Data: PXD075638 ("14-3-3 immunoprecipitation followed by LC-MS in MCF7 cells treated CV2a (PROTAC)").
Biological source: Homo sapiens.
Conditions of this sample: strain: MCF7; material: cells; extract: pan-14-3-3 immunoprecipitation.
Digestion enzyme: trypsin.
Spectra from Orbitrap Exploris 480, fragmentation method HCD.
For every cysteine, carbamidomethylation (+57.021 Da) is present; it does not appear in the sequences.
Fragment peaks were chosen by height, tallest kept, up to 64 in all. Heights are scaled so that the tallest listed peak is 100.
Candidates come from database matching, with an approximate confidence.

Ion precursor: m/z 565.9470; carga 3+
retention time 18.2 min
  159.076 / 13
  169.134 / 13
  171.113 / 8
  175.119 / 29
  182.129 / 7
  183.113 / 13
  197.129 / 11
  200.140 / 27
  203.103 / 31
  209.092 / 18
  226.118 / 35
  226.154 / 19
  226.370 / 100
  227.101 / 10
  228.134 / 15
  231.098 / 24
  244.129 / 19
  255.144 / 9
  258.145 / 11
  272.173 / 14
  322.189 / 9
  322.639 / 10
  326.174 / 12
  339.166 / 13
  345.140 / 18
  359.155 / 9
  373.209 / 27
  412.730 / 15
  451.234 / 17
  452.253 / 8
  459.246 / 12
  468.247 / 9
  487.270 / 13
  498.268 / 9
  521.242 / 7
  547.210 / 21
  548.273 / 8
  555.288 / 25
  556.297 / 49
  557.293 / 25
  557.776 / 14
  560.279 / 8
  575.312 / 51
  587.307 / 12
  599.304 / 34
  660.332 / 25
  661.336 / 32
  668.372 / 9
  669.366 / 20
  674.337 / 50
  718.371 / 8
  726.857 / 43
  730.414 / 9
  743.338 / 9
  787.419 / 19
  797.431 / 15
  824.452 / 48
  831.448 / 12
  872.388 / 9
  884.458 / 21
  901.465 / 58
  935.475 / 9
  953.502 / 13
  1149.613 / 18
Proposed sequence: DKN[Deamidated]GMPVEPKPEPEK (near certain)
Formula: C73H118N18O26S | Calculated mass: 1694.8185 Da | Protein match: Nuclear receptor coactivator 4 (NCOA4, Q13772) | Protein positions: 438-452 | Precursor neutral mass: 1694.819 Da | Residues whose order the peaks leave open: D1-K2, G4-M5, P9-K10, P11-E12, P13-K15
Annotation: 226.118: b2-H2O, 227.101: b2-NH3, 244.129: b2, 258.145: y2-H2O, 322.639: b6(2+), 326.174: internal PVE, 359.155: b3, 373.209: y3, 412.730: y7(2+), 452.253: internal EPKP, 468.247: y8-H2O(2+), 560.279: precursor-NH3(3+), 575.312: y10(2+), 599.304: y5, 660.332: y12-H2O(2+), 726.857: y13(2+), 743.338: b7, 824.452: y7, 872.388: b8, 935.475: y8-H2O, 953.502: y8, 1149.613: y10